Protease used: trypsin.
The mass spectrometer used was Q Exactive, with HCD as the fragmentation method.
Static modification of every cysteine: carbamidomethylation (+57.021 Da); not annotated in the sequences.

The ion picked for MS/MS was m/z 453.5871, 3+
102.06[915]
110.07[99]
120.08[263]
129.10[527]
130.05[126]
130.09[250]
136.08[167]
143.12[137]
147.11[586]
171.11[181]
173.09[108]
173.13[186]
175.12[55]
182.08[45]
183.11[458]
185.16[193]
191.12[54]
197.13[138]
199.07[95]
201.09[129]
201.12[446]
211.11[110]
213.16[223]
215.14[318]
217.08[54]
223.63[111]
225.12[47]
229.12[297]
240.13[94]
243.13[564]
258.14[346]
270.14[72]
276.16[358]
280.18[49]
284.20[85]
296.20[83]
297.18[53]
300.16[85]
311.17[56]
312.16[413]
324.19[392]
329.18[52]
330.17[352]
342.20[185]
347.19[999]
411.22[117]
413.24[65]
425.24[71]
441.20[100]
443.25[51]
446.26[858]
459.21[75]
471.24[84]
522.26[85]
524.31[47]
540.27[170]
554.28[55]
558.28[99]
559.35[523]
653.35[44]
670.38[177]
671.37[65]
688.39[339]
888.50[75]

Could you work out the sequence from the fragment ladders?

From precursor m/z 453.5871 and charge 3+, the neutral mass comes to 1357.739 Da.

y series | from C-terminus | start H2O + H+ (19.018):
y1 147.11: +128.09 = K
y2 276.16: +129.05 = E
y3 347.19: +71.03 = A
y4 446.26: +99.07 = V
y5 559.35: +113.09 = L/I
y6 688.39: +129.04 = E
y8 888.50: +200.11 = maybe L/I + S, or T + V; order not shown
MH+ - last y ion: 470.25 = a gap that this step does not resolve

b ladder as read from the N-terminus, with a proton (1.007) as the base:
b2 229.12: +228.11 = maybe D + L/I, or E + V, or M + P; order not shown
b3 342.20: +113.08 = L/I
b4 471.24: +129.04 = E
b5 558.28: +87.04 = S

b 558.28 plus y 688.39 differs from the neutral mass plus two protons by 113.08 = L/I

The steps fix [gap 228.11]LESLELVAEK, where a mass stands for residues that they leave open. Leu and Ile weigh the same, so both are written L.

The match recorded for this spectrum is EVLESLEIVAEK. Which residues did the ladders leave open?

Gap 228.11 -> EV (228.111)
Whole peptide: calculated 1357.734 Da, measured 1357.739.

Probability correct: 99%
Explained peaks:
102.06  a1
129.10  y1-18
130.09  y1-17
143.12  internal-VA-28
147.11  y1
171.11  internal-VA
173.09  internal-AE-28
185.16  internal-VL-28
199.07  internal-ES-18
201.09  internal-AE
201.12  a2
211.11  b2-18
213.16  internal-VL
215.14  internal-LE-28
217.08  internal-ES
223.63  y4^2
225.12  internal-LE-18
229.12  b2
243.13  internal-LE
258.14  y2-18
276.16  y2
280.18  y5^2
284.20  internal-IVA
300.16  internal-VAE
324.19  b3-18
329.18  y3-18
330.17  y3-17
342.20  b3
347.19  y3
413.24  internal-EIVA
443.25  a4
446.26  y4
459.21  internal-ESLE
471.24  b4
540.27  b5-18
558.28  b5
559.35  y5
653.35  b6-18
670.38  y6-18
688.39  y6
888.50  y8